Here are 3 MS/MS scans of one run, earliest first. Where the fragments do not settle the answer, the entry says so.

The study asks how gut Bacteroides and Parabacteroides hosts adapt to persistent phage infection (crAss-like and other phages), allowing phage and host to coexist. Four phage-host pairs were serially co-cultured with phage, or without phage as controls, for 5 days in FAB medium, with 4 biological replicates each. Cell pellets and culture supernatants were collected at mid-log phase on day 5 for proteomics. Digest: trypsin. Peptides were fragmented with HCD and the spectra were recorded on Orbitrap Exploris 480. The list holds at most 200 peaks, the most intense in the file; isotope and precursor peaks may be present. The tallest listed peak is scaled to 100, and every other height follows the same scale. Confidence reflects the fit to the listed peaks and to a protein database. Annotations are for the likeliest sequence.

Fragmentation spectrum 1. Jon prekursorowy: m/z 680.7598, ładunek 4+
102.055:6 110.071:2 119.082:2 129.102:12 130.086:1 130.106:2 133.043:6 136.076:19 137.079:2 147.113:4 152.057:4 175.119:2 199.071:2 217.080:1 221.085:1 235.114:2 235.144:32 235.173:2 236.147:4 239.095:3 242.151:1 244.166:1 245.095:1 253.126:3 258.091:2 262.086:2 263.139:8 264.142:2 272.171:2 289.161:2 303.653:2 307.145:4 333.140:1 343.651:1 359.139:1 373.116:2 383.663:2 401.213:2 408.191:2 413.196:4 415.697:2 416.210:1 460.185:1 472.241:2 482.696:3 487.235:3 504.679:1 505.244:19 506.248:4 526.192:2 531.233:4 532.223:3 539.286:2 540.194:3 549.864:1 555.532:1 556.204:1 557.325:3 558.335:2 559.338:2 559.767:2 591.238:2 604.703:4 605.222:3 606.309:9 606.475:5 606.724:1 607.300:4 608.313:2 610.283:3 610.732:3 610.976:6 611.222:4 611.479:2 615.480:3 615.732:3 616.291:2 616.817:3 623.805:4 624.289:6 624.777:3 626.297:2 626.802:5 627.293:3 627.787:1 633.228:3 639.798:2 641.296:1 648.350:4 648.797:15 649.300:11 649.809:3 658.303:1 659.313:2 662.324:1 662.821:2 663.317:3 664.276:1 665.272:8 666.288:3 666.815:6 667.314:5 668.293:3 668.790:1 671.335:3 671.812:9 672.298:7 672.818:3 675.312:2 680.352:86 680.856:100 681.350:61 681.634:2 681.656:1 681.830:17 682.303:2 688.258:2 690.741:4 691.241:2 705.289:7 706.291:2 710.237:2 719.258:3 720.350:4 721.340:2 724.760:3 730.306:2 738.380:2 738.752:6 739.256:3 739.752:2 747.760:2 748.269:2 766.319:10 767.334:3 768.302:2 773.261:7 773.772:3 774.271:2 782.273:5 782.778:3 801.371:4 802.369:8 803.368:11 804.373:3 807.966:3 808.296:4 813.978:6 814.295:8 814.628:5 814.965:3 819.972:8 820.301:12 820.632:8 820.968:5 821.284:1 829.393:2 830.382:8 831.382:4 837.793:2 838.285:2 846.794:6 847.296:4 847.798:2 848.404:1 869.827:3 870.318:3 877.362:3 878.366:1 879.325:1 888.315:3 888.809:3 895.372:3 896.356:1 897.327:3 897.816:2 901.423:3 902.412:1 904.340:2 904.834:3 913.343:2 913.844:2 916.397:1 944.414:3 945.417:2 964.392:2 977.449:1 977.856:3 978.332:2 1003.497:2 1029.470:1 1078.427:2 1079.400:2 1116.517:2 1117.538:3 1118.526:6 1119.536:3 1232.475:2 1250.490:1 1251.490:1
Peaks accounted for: 147.113 -> y1 +K, 307.145 -> y2 +C[+57.0215], 408.191 -> y3 +T, 505.244 -> y4 +P, 253.126 -> y4++, 665.272 -> y5 +C[+57.0215], 333.140 -> y5++, 766.319 -> y6 +T, 383.663 -> y6++, 895.372 -> y7 +E, 964.392 -> y8 +S[-18.0106], 482.696 -> y8++, 1078.427 -> y10 +GG, 1250.490 -> y12 +GD, 819.972 -> y23+++, 263.139 -> b2 +YV, 913.343 -> b18++, 977.856 -> b19++ +E, 129.102 -> y1-H2O, 130.086 -> y1-NH3, 487.235 -> y4-H2O, 877.362 -> y7-H2O, 1232.475 -> y12-H2O, 526.192 -> b8-H2O++, 869.827 -> b17-H2O++, 904.340 -> b18-H2O++, 235.144 -> a2, 359.139 -> internal TC[+57.0215]P, 373.116 -> internal PC[+57.0215]D, 460.185 -> internal TC[+57.0215]PT, 102.055 -> imm. E, 110.071 -> imm. H, 133.043 -> imm. C(cam), 136.076 -> imm. Y, 130.106 -> y1-H2O 13C, 137.079 -> imm. Y 13C, 236.147 -> a2 13C, 264.142 -> b2 13C, 506.248 -> y4 13C, 820.301 -> y23+++ 13C, 820.632 -> y23+++ 13C2, 820.968 -> y23+++ 13C3, 878.366 -> y7-H2O 13C, 913.844 -> b18++ 13C, 1251.490 -> y12 13C
Putative IDs:
1. YVPC[+57.0215]DHC[+57.0215]HGSGAEGDGGS[-18.0106]ETC[+57.0215]PTC[+57.0215]K: 15%
2. YVPC[+57.0215]D[-18.0106]HC[+57.0215]HGSGAEGDGGSETC[+57.0215]PTC[+57.0215]K: 5%
3. YVPC[+57.0215]DHC[+57.0215]HGSGAEGD[-18.0106]GGSETC[+57.0215]PTC[+57.0215]K: 5%

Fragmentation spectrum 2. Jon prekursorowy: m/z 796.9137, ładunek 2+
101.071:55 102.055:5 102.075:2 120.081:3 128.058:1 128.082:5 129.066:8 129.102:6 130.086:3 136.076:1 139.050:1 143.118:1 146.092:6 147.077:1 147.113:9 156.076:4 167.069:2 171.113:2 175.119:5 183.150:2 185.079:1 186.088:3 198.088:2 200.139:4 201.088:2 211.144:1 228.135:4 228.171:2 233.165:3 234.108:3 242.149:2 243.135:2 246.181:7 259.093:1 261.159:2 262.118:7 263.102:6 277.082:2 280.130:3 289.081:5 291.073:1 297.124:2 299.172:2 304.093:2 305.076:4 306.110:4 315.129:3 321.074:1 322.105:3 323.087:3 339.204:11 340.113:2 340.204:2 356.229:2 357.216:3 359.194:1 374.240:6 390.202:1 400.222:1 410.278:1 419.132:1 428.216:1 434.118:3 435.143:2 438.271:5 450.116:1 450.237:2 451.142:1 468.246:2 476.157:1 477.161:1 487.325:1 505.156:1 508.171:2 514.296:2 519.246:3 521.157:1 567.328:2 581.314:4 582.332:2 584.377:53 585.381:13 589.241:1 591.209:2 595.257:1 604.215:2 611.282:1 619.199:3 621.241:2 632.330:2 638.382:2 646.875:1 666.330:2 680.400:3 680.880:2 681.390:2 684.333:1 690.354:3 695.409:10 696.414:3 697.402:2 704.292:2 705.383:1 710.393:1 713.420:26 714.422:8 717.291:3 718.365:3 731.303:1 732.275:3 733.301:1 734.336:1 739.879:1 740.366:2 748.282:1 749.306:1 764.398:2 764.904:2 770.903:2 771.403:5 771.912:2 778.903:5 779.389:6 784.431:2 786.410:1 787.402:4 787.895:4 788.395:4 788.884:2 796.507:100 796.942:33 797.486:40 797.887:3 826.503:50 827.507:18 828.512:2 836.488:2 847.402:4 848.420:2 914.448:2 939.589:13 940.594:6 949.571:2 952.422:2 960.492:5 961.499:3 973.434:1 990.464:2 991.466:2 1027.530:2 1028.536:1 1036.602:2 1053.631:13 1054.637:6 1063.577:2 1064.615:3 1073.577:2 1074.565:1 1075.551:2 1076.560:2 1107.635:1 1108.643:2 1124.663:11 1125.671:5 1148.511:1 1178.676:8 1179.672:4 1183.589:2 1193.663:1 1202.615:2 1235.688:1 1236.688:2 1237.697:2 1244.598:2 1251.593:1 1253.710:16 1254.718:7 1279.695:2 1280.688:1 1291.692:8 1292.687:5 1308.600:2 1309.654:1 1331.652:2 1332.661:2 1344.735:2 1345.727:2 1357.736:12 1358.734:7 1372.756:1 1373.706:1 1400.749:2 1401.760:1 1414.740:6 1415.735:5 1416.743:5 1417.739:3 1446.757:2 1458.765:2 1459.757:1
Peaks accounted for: 175.119 -> y1 +R, 581.314 -> y5, 718.365 -> y6 +H, 847.402 -> y7 +E, 960.492 -> y8 +I, 1073.577 -> y9 +I, 1202.615 -> y10 +E, 1331.652 -> y11 +E, 666.330 -> y11++, 739.879 -> y12++ +F, 261.159 -> b2 +IF, 390.202 -> b3 +E, 519.246 -> b4 +E, 632.330 -> b5 +I, 233.165 -> a2, 787.402 -> prec-H2O++, 787.895 -> prec-NH3++, 102.055 -> imm. E, 120.081 -> imm. F, 136.076 -> imm. Y, 788.395 -> prec-NH3++ 13C, 961.499 -> y8 13C, 1332.661 -> y11 13C
Putative IDs:
1. IFEEIIEHGYSVR at M+1: 85%

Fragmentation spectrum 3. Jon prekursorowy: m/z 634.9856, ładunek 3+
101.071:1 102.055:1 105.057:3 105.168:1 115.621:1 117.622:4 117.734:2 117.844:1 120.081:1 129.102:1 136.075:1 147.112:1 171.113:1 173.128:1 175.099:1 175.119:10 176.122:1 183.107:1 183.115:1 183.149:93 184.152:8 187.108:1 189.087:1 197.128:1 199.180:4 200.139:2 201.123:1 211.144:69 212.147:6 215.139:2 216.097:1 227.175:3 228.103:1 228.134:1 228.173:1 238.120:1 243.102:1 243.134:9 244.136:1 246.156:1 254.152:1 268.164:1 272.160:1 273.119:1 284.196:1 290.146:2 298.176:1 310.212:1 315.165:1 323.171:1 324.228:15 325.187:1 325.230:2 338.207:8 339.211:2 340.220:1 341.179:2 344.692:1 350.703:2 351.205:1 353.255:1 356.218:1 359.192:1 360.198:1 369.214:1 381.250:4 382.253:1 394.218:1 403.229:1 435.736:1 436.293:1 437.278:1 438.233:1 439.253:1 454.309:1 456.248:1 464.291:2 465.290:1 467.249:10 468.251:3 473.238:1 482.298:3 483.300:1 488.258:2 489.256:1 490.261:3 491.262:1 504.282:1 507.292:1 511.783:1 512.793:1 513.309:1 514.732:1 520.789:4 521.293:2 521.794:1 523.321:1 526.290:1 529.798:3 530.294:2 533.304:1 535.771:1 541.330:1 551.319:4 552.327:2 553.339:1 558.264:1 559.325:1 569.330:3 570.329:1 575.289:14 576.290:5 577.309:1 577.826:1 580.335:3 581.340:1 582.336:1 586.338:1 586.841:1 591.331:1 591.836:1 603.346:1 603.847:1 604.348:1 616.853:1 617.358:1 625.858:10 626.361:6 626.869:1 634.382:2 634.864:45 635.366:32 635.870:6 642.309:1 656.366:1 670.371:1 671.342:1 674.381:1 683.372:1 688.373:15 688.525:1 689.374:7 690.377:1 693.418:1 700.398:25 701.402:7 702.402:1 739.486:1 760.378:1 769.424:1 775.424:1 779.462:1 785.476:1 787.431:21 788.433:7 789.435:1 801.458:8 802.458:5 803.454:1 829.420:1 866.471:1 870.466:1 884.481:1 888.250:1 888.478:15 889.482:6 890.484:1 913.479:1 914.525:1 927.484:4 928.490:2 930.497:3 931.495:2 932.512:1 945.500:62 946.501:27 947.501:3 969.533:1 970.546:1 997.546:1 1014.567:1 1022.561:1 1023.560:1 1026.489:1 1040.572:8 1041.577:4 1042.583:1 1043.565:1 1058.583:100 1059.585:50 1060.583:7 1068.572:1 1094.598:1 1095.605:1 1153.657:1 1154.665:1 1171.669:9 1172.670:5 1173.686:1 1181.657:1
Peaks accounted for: no ion series assigned
Putative IDs: no reliable match